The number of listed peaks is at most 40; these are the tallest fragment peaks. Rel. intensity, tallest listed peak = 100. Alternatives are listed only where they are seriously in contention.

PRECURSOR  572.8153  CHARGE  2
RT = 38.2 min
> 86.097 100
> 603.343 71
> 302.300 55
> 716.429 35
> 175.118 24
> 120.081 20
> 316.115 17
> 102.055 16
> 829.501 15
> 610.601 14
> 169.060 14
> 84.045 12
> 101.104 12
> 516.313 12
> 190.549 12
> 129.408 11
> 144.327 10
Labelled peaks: y1 = 175.118, y4 = 516.313, y5 = 603.343, y6 = 716.429, b3 = 316.115, b2-H2O = 169.060, a1 = 102.055, Imm-E-H2O = 84.045, Imm-L/I = 86.097
Putative IDs:
1) EGELLSEIVR | near certain
Modifications: none
Chemical formula: C49H85N13O18
Calculated mass: 1143.6136 Da
Precursor error: +2.2 ppm
Bond coverage: 5 of 9
Order taken from the database: E1-E3, E7-V9

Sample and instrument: The study's record names Hordeum vulgare and Rhizopus arrhizus. Recorded for this sample: treatment: solid-state fermentation with Rhizopus oryzae; material: brewer's spent grain. Protein digestion was performed with trypsin. Peptides were fragmented with HCD and the spectra were recorded on Q Exactive HF.